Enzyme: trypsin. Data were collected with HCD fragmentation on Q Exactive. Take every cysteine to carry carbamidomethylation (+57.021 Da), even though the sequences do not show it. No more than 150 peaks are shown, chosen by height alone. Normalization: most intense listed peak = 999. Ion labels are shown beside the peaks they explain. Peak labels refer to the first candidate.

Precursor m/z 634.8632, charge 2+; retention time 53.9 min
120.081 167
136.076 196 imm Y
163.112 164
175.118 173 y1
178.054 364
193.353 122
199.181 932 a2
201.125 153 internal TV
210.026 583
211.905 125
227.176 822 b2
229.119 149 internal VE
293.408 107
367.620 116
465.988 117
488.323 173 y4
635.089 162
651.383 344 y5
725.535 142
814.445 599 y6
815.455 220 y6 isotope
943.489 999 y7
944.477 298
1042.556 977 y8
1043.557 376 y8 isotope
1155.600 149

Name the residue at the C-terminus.
Arginine, written R.

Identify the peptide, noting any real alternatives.
LLVEYYTVLR
Certainty: 0.99

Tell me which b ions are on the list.
b2.